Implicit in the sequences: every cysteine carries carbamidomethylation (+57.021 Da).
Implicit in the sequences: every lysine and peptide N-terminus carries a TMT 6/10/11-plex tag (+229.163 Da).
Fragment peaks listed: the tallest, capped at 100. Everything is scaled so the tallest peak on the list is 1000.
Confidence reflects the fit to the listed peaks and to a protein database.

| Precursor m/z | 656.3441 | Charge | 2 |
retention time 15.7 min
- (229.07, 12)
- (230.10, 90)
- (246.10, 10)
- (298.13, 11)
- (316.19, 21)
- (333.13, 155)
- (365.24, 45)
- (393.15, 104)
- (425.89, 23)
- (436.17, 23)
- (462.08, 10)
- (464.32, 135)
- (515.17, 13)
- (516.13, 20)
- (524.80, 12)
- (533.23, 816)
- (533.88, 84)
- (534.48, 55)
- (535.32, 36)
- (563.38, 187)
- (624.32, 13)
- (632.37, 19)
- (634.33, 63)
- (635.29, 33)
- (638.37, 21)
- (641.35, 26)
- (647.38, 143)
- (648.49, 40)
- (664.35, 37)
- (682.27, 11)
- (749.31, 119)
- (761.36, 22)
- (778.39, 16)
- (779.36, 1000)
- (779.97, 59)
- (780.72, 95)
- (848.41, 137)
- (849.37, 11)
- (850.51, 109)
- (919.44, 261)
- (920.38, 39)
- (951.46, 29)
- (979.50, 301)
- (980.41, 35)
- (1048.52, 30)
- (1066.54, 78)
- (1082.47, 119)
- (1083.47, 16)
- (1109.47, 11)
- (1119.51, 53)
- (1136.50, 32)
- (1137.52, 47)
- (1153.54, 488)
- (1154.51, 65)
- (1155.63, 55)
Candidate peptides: {"YAVTDAESAR": 0.99}
Formula: C53[13C]4H91N14[15N]O20 | Monoisotopic mass: 1310.6669 Da | Protein: Anaerobic glycerol-3-phosphate dehydrogenase subunit A (glpA, P0A9C1) | Residues whose order the peaks leave open: none
Peak assignments: 779.36 b_5; 533.23 y_5; 979.50 b_7; 919.44 y_9; 563.38 b_3; 333.13 y_3; 647.38 prec-H2O++; 848.41 y_8; 464.32 b_2; 749.31 y_7; 850.51 b_6; 393.15 b_1; 1066.54 b_8; 1119.51 b_9-H2O; 1137.52 b_9; 365.24 a_1; 920.38 y_9 iso1; 664.35 b_4; 980.41 b_7 iso1; 1048.52 b_8-H2O; 951.46 a_7; 436.17 a_2; 761.36 b_5-H2O; 316.19 y_3-NH3; 849.37 y_8 iso1

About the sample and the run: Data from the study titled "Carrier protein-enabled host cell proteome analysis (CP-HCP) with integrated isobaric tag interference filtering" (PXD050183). This sample is of Escherichia coli origin. Sample details: strain: DH5-alpha; material: cell lysate digest; medium: LB broth. Protein digestion was performed with trypsin. Peptides were fragmented with CID and the spectra were recorded on Orbitrap Fusion. Fragment tolerance: 0.5 m/z.